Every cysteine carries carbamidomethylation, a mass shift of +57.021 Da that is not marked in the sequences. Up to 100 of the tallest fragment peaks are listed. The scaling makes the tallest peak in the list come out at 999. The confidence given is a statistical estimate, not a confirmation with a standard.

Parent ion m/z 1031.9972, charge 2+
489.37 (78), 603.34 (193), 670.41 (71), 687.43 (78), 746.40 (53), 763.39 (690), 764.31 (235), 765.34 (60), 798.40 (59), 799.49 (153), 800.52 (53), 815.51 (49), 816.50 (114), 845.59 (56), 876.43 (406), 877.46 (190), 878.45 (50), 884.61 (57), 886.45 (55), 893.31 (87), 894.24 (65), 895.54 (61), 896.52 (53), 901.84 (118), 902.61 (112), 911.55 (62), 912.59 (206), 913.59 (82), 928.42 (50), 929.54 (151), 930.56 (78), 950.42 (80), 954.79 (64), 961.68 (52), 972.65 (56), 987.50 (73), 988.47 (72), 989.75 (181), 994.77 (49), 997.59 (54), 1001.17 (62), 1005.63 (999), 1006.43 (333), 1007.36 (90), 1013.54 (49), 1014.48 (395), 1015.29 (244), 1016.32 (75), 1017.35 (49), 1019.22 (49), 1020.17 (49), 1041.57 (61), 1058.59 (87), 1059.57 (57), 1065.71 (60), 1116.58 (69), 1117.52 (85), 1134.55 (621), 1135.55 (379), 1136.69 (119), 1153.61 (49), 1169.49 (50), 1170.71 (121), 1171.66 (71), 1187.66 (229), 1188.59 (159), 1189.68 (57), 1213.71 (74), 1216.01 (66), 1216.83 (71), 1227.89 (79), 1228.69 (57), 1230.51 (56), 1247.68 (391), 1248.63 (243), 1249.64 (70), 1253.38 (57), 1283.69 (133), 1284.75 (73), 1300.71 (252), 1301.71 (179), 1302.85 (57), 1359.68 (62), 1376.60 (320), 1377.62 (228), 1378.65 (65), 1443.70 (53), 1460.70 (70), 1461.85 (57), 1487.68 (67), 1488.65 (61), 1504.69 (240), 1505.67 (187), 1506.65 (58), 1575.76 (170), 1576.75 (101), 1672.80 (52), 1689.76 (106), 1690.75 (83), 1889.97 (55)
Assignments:
489.37,y4
603.34,y5 +N
763.39,y6 +C
876.43,y7 +L
1005.63,y8 +E
1134.55,y9 +E
1247.68,y10 +I
1376.60,y11 +E
1504.69,y12 +Q
1575.76,y13 +A
1689.76,y14 +N
845.59,y14²⁺
901.84,y15²⁺ +L
687.43,b6
816.50,b7 +E
929.54,b8 +I
1058.59,b9 +E
1187.66,b10 +E
1300.71,b11 +L
1460.70,b12 +C
746.40,y6-NH3
987.50,y8-H2O
1116.58,y9-H2O
1117.52,y9-NH3
1230.51,y10-NH3
1359.68,y11-NH3
1487.68,y12-NH3
1672.80,y14-NH3
670.41,b6-NH3
798.40,b7-H2O
799.49,b7-NH3
911.55,b8-H2O
912.59,b8-NH3
1041.57,b9-NH3
1170.71,b10-NH3
1283.69,b11-NH3
1443.70,b12-NH3
764.31,y6 iso1
800.52,b7-NH3 iso1
877.46,y7 iso1
913.59,b8-NH3 iso1
930.56,b8 iso1
1059.57,b9 iso1
1135.55,y9 iso1
1171.66,b10-NH3 iso1
1188.59,b10 iso1
1248.63,y10 iso1
1284.75,b11-NH3 iso1
1301.71,b11 iso1
1377.62,y11 iso1
1461.85,b12 iso1
1488.65,y12-NH3 iso1
1505.67,y12 iso1
1576.75,y13 iso1
1690.75,y14 iso1
Peptide: FLLNAQEIEELCNNAER (0.99)
Chemical formula: C87H139N25O31S | Precursor mass error: +0.4 ppm | Cleavages seen: 12 of 16 | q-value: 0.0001 | Protein match: Serine/threonine-protein phosphatase (CHLRE_01g050850v5, A0A2K3E839) | Protein positions: 551-567 | Taxon: Chlamydomonas reinhardtii | Measured neutral mass: 2061.980 Da

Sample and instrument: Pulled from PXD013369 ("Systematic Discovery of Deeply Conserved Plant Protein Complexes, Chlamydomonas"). Sampled organism(s): Chlamydomonas reinhardtii. Experimental condition: run type: fraction series; material: whole cells; fraction: 50. Protease: trypsin. Note that fragmentation was by CID. Fragments were measured at unit resolution, so match them within 0.5 m/z.